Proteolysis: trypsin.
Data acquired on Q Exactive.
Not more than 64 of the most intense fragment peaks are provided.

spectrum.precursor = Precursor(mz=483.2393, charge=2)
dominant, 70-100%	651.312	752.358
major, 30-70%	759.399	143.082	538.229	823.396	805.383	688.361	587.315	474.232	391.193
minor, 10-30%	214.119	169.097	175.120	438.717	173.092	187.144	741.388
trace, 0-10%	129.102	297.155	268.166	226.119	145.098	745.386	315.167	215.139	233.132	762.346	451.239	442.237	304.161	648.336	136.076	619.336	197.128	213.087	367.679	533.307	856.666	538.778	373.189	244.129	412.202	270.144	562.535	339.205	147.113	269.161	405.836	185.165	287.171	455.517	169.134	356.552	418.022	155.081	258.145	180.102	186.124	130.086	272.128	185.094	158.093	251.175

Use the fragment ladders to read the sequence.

A precursor at m/z 483.2393 with charge 2+ means a neutral mass of 964.464 Da.

Reading the y ions from the C-terminus, with water plus a proton (19.018) as the start:
y1 175.120: +156.102 = R
y2 304.161: +129.041 = E
y3 391.193: +87.032 = S
y4 538.229: +147.036 = M(+15.99)
y5 651.312: +113.083 = L/I
y6 752.358: +101.046 = T
y7 823.396: +71.038 = A
Mass difference, last y ion to MH+: 142.08 = perhaps A + A

b ladder from the N-terminus, baseline proton = 1.007:
b2 143.082: +142.075 = perhaps A + A
b3 214.119: +71.037 = A
b4 315.167: +101.048 = T

So far the sequence reads {142.075}ATLM(ox)SER, with masses in place of the unread parts. L is written for L/I.

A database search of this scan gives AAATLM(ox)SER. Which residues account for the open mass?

- AA: calculated 142.074, observed 142.075
Peptide mass: 964.465 Da (calculated).

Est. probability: 99%
Ion assignments: 143.082 b2 | 145.098 int AT-CO | 155.081 int AT-H2O | 158.093 y1-NH3 | 173.092 int AT | 175.120 y1 | 186.124 a3 | 187.144 int TL-CO | 197.128 int TL-H2O | 214.119 b3 | 215.139 int TL | 226.119 int AAT-H2O | 244.129 int AAT | 287.171 a4 | 297.155 b4-H2O | 304.161 y2 | 315.167 b4 | 367.679 y6-H2O^2+ | 391.193 y3 | 412.202 y7^2+ | 438.717 y8-H2O^2+ | 451.239 parent-CH4SO^2+ | 474.232 parent-H2O^2+ | 538.229 y4 | 587.315 y5-CH4SO | 651.312 y5 | 688.361 y6-CH4SO | 752.358 y6 | 759.399 y7-CH4SO | 805.383 y7-H2O | 823.396 y7